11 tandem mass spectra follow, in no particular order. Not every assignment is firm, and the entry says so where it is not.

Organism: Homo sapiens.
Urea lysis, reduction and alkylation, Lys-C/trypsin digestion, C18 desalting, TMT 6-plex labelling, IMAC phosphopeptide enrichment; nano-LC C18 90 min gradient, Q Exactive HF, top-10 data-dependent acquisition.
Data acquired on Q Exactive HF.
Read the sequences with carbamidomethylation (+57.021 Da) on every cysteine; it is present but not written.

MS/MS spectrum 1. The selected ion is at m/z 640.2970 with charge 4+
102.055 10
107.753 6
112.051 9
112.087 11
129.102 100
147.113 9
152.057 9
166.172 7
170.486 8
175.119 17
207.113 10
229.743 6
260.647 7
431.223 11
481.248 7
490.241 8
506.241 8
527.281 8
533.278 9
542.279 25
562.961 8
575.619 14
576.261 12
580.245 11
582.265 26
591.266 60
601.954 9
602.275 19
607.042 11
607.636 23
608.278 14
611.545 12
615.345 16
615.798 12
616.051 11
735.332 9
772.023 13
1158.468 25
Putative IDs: unidentified

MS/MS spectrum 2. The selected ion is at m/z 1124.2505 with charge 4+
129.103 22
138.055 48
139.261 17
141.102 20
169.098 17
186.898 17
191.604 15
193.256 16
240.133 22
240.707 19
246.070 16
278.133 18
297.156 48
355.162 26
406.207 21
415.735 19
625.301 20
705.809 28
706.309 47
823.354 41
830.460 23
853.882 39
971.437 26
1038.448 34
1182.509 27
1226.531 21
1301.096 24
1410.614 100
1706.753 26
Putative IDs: no peptide assigned

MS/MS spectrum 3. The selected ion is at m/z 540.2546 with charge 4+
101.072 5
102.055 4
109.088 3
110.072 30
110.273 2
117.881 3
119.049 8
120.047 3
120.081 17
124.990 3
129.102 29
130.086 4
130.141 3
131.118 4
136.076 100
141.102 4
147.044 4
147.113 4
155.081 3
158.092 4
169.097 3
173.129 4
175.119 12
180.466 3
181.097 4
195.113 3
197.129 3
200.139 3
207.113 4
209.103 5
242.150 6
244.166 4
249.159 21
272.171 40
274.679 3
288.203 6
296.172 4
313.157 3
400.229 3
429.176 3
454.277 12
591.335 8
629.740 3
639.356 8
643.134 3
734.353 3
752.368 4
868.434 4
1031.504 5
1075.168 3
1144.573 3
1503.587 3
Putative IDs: no peptide assigned

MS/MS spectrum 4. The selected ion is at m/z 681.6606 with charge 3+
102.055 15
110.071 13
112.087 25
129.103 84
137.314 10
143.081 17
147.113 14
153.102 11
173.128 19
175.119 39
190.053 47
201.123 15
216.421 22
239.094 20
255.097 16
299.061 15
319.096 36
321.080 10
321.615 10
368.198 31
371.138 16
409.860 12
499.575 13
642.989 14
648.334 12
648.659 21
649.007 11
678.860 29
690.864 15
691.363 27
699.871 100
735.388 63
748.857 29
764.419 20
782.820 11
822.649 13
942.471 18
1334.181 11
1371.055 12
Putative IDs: unidentified

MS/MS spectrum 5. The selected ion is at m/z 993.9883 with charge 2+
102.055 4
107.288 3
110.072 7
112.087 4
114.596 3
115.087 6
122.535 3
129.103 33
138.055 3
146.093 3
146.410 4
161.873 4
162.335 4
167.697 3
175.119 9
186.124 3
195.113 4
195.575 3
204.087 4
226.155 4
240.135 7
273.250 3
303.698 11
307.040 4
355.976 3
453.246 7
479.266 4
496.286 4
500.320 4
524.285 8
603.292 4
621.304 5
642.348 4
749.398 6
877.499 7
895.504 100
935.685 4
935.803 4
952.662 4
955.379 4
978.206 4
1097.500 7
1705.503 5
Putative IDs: no peptide assigned

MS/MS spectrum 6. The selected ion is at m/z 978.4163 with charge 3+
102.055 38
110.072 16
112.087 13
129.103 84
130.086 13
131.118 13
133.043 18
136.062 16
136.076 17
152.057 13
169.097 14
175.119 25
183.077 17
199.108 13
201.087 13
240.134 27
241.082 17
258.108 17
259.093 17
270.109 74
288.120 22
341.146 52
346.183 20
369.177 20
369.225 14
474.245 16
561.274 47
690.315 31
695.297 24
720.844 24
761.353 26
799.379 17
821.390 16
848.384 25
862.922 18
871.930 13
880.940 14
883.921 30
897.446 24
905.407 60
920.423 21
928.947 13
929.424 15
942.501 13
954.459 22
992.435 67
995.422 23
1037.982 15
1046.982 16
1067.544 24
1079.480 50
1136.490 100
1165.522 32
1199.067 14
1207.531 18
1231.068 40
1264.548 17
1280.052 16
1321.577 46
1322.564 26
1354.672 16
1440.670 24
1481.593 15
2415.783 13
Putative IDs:
#1 LQDS(ph)RSLDGLSEACGGAGSSGSAESGAGGGR (prob. 0.50)
#2 LQDSRS(ph)LDGLSEACGGAGSSGSAESGAGGGR (prob. 0.45)
The fragments leave the site open.
Ion assignments, taking the likeliest candidate:
* 102.055 = imm E
* 112.087 = imm R-NH3
* 133.043 = imm C(cam)
* 175.119 = y1
* 183.077 = internal-EA-H2O
* 201.087 = internal-EA
* 270.109 = internal-SEA-H2O
* 288.120 = internal-SEA
* 346.183 = y4
* 474.245 = y6
* 561.274 = y7
* 690.315 = y8
* 761.353 = y9
* 848.384 = y10
* 897.446 = b8-H3PO4
* 905.407 = y11
* 954.459 = b9-H3PO4
* 992.435 = y12
* 995.422 = b8
* 1067.544 = b10-H3PO4
* 1079.480 = y13
* 1136.490 = y14
* 1165.522 = b10
* 1207.531 = y15
* 1264.548 = y16
* 1321.577 = y17
* 1322.564 = y17 isotope
* 1481.593 = y18

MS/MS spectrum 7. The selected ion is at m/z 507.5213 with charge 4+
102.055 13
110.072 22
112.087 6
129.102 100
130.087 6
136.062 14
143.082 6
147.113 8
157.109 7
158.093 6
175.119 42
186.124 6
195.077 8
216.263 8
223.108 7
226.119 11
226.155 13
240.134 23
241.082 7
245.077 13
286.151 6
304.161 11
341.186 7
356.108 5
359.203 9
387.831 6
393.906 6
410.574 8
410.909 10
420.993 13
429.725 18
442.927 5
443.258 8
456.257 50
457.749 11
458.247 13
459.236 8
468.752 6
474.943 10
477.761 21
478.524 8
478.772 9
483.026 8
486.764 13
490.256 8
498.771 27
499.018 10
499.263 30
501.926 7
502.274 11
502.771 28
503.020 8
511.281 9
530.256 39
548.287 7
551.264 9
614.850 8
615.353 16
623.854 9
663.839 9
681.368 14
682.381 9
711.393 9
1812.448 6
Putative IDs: unknown

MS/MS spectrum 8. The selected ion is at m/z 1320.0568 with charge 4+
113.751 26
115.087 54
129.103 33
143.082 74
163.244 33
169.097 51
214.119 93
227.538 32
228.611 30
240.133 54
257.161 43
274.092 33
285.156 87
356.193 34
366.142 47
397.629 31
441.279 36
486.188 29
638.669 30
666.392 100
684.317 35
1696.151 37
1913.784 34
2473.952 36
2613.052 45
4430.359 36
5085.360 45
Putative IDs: none found

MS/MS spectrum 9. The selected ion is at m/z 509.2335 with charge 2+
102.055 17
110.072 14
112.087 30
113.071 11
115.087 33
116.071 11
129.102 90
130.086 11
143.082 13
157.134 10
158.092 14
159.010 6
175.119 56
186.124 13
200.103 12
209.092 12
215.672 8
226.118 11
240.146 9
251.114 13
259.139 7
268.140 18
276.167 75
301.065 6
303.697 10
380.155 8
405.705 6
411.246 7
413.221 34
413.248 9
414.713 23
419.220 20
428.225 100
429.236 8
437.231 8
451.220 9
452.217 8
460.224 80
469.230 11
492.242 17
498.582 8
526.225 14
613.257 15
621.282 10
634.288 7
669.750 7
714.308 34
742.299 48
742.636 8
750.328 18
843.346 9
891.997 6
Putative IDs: unidentified

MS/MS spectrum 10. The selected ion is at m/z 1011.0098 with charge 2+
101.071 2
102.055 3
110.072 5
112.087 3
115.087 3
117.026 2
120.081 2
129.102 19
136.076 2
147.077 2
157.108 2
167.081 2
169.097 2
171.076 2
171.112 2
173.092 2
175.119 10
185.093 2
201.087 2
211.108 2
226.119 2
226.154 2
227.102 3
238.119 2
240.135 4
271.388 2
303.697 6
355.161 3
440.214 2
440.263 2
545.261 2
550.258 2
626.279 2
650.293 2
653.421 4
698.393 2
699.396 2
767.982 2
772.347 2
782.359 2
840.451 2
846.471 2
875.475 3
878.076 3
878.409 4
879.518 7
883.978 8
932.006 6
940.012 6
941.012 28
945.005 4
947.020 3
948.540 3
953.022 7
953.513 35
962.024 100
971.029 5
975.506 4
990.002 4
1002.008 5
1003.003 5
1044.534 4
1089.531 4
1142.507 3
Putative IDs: no confident match

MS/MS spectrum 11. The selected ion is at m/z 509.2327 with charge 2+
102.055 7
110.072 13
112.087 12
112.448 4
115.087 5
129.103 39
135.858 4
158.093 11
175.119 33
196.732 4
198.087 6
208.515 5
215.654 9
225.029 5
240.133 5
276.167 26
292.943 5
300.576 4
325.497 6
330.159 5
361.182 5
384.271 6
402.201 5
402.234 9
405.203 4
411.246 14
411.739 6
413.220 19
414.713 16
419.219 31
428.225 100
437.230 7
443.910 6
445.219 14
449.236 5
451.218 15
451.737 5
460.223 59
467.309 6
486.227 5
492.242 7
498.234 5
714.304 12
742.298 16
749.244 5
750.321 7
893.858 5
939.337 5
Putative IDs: no confident match